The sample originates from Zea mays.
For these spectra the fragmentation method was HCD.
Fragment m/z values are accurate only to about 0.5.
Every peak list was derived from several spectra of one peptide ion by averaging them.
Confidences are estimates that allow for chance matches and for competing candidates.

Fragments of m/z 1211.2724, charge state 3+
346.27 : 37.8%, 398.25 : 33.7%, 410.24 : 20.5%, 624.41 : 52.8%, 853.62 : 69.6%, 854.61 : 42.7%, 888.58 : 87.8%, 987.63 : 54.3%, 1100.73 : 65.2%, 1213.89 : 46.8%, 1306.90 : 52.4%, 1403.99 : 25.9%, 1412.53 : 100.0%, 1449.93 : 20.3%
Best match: APIAVGDALPDGQLGWFDEN[Deamidated]DQLQQVSVHALAAGK (0.25) / APIAVGDALPDGQ[Deamidated]LGWFDENDQLQQVSVHALAAGK (0.15) / APIAVGDALPDGQLGWFDENDQLQ[Deamidated]QVSVHALAAGK (0.05) / APIAVGDALPDGQLGWFDENDQ[Deamidated]LQQVSVHALAAGK (0.05) / anything else (0.50)
Too few site-determining ions to place the modification firmly.
Peak assignments (top candidate): {"y4": 346.27, "b7": 624.41, "y9": 853.62, "y9 iso1": 854.61, "y22++": 1213.89, "y24++": 1306.90, "y26-H2O++": 1403.99, "y26++": 1412.53, "y14": 1449.93}